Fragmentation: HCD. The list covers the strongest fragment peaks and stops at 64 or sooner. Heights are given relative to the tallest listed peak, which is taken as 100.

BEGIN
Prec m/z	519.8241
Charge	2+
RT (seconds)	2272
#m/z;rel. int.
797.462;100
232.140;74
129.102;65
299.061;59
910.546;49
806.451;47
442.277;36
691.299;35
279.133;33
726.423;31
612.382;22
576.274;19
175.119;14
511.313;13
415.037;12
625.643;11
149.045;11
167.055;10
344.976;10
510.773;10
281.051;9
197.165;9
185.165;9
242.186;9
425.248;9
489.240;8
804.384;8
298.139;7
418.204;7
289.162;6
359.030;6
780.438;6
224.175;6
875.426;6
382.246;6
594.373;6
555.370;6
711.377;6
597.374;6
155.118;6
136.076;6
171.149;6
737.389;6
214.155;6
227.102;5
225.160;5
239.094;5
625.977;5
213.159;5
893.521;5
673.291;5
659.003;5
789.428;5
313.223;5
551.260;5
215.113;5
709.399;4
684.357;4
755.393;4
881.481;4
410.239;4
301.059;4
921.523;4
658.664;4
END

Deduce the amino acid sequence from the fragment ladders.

The precursor has m/z 519.8241 and charge 2+, which gives a neutral mass of 1037.634 Da.

Starting from water plus a proton (19.018), the y series reads from the C-terminus:
y1 175.119: +156.101 = R
y2 232.140: +57.021 = G
y4 442.277: +210.137 = a gap, perhaps L/I + P
y6 612.382: +170.105 = a gap, perhaps A + V, or G + L/I
y7 726.423: +114.041 = N
y8 797.462: +71.039 = A
y9 910.546: +113.084 = L/I
Gap from the last y ion to MH+: 128.09 = K

Starting from a proton (1.007), the b series reads from the N-terminus:
b2 242.186: +241.179 = a gap, perhaps K + L/I
b3 313.223: +71.037 = A
b? 597.374: +284.151 = a gap, perhaps Q + R

That gives KLAN{170.105}{210.137}GR; these steps do not settle the rest. L = Leu or Ile.

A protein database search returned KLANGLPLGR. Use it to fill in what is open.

170.105 Da is GL, whose residues add up to 170.106.
210.137 Da is PL, whose residues add up to 210.137.
Its calculated mass is 1037.635 Da, and the precursor gives 1037.634.

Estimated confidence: firm
Interpreted peaks: y1 at 175.119, y2-NH3 at 215.113, b2-H2O at 224.175, b2-NH3 at 225.160, y2 at 232.140, b2 at 242.186, b3 at 313.223, b4-NH3 at 410.239, y4-NH3 at 425.248, y4 at 442.277, p-NH3 2+ at 511.313, b6 at 597.374, y6 at 612.382, y7-NH3 at 709.399, y7 at 726.423, y8-NH3 at 780.438, y8 at 797.462, y9-NH3 at 893.521, y9 at 910.546